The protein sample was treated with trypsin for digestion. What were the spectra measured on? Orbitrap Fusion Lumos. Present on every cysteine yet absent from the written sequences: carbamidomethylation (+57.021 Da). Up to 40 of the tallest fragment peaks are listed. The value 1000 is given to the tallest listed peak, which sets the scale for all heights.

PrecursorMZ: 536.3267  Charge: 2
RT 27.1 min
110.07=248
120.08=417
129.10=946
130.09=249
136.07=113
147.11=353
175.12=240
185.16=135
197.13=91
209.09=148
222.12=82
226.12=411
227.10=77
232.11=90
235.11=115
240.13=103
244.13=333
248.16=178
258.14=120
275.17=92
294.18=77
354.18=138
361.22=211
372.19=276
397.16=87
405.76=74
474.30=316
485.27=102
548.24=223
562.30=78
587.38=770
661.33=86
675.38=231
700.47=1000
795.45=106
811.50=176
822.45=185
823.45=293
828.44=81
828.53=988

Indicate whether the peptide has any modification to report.
No, none.

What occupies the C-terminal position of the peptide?
R = arginine.

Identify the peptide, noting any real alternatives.
  DKQILISVR - 0.99

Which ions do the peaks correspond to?
y1 175.12; b2-18 226.12; b2-17 227.10; b2 244.13; b3-18 354.18; y3 361.22; b3 372.19; y7-18^2+ 405.76; y4 474.30; b4 485.27; y5 587.38; y6 700.47; y7-17 811.50; y7 828.53

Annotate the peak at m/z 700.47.
m/z 700.47 is y6: the last 6 residues (ILISVR), charge 1+.